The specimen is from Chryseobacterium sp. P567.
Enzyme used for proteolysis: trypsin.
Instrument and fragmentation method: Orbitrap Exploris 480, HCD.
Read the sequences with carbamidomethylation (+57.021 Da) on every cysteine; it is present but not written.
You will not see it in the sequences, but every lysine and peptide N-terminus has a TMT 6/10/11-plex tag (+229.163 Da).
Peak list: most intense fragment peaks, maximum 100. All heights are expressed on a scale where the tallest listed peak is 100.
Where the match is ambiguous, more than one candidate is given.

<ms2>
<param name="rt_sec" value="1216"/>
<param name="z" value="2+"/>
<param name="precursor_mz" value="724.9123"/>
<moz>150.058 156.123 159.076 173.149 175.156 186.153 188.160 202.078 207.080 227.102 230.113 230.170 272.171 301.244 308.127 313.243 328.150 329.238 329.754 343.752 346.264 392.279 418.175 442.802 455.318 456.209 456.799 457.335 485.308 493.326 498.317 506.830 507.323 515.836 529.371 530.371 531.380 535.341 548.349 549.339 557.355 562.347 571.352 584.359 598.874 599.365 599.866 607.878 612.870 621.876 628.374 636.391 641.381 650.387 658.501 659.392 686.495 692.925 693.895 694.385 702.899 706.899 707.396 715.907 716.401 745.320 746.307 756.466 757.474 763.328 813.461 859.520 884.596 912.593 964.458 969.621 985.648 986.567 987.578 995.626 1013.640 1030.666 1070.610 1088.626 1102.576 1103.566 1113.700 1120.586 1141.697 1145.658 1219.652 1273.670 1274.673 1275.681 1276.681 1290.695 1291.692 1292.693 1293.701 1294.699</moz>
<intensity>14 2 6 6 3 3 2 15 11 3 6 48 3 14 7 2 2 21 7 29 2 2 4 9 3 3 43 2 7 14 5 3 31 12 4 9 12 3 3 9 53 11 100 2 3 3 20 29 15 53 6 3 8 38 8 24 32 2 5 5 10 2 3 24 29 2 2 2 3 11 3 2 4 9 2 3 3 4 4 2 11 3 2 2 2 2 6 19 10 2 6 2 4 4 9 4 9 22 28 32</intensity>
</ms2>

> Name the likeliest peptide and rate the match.
VKPETQTGM, almost certain

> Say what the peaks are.
571.352 (b6(2+)); 621.876 (b7(2+)); 230.170 (whole tag); 456.799 (b4(2+)); 650.387 (b8(2+)); 686.495 (b2); 507.323 (b5(2+)); 716.401 (precursor-NH3(2+)); 715.907 (precursor-H2O(2+)); 329.238 (b1); 1120.586 (y8); 612.870 (b7-H2O(2+)); 301.244 (a1); 150.058 (y1); 207.080 (y2); 562.347 (b6-H2O(2+)); 763.328 (y7); 1013.640 (b5); 1141.697 (b6); 912.593 (b4); 641.381 (b8-H2O(2+)); 658.501 (a2); 308.127 (y3); 230.113 (internal TQ); 159.076 (internal TG); 1113.700 (a6); 498.317 (b5-H2O(2+)); 418.175 (y4-H2O); 884.596 (a4); 985.648 (a5); 455.318 (internal KP); 456.209 (internal PETQ); 227.102 (internal PE); 584.359 (internal KPE); 1102.576 (y8-H2O); 745.320 (y7-H2O); 328.150 (internal PET); 746.307 (y7-NH3); 1103.566 (y8-NH3); 995.626 (b5-H2O)